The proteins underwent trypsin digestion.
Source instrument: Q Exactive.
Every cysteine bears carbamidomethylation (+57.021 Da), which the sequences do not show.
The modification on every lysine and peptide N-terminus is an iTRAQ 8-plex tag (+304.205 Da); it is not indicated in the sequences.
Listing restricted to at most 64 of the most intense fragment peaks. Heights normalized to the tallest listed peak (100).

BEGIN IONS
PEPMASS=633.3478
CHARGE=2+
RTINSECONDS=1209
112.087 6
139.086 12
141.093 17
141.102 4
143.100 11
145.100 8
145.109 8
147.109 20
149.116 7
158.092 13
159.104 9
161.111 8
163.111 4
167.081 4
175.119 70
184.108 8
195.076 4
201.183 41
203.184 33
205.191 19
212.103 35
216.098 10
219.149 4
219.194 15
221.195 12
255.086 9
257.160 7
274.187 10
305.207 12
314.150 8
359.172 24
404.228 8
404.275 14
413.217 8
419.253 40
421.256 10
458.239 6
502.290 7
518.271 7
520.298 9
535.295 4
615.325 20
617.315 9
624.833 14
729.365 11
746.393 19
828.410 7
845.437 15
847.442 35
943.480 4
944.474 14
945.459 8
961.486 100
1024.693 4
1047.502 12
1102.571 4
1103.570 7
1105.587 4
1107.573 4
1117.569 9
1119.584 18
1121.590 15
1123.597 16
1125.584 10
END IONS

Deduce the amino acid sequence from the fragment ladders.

The precursor at m/z 633.3478 with charge 2+ has a neutral mass of 1264.681 Da.

y ions read from the C-terminal end; the starting point is water plus a proton (19.018):
y1 175.119: +156.101 = R
y2 274.187: +99.068 = V
y3 421.256: +147.069 = F
y4 535.295: +114.039 = N
y6 746.393: +211.098 = a mass that would fit N + P
y7 847.442: +101.049 = T
How far from the last y ion to MH+? 418.25 = N with the terminal +304.21

Stepping through the b ions from the N-terminus, beginning from a proton (1.007):
b1 419.253: +418.246 = N with the terminal +304.21
b2 520.298: +101.045 = T
b(n) 845.437: +325.139 = a gap (residues unknown)
The gap from the last b ion to the whole peptide (MH+, less water) is 402.24, which corresponds to a gap (residues unknown)

Combined: NT[211.098 Da]NFVR. These steps give only the mass of each gap.

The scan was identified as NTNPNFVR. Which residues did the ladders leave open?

- NP: calculated 211.096, observed 211.098
Calculated mass 1264.683 Da; observed 1264.681 Da.

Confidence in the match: 0.99
Ions assigned: 112.087 = imm. R-NH3, 158.092 = y1-NH3, 175.119 = y1, 257.160 = y2-NH3, 274.187 = y2, 359.172 = int PNF, 404.228 = y3-NH3, 419.253 = b1, 421.256 = y3, 458.239 = int PNFV, 502.290 = b2-H2O, 518.271 = y4-NH3, 520.298 = b2, 535.295 = y4, 615.325 = y5-NH3, 617.315 = b3-NH3, 624.833 = p-NH3^2, 729.365 = y6-NH3, 746.393 = y6, 828.410 = b5-NH3, 845.437 = b5, 847.442 = y7